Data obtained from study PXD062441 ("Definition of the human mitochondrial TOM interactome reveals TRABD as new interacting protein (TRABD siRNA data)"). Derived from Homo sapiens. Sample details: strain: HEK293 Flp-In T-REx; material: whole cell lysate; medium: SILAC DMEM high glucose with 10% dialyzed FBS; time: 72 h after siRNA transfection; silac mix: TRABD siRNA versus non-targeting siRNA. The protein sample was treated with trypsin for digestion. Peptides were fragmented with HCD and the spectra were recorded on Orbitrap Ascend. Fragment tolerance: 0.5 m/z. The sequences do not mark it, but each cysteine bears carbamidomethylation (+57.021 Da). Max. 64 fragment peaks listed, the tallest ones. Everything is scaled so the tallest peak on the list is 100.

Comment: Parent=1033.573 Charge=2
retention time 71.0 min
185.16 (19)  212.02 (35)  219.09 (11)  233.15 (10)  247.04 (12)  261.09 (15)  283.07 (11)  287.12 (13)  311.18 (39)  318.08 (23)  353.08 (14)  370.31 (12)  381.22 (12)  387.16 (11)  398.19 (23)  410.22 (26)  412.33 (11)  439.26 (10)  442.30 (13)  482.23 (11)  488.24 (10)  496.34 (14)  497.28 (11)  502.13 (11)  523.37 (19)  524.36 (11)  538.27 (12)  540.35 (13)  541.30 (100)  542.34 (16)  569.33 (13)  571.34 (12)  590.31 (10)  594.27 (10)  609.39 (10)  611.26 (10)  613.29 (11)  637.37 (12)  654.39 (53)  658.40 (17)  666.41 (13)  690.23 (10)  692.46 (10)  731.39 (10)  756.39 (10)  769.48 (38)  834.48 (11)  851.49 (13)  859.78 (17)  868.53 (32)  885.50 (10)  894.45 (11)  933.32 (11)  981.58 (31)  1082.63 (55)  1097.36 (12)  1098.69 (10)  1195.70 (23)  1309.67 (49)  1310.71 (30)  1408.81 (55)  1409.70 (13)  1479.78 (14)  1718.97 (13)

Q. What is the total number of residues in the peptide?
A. 19 residues.

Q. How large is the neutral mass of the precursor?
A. The neutral mass is 2065.131 Da, from (m/z − 1.00728) × 2.

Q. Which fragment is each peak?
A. a2+ 233.15, b2+ 261.09, y3+ 387.16, y5-H2O+ 523.37, y5+ 541.30, y6-NH3+ 637.37, y6+ 654.39, b6+ 658.40, y7+ 769.48, y8-NH3+ 851.49, y8+ 868.53, y9+ 981.58, y10+ 1082.63, y11+ 1195.70, y12+ 1309.67, y12+ M+1 1310.71, y13+ 1408.81, y13+ M+1 1409.70, y16+ 1718.97

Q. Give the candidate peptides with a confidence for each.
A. IFSPNVVNLTLVDLPGMTK[Label:13C(6)15N(2)], probability 0.99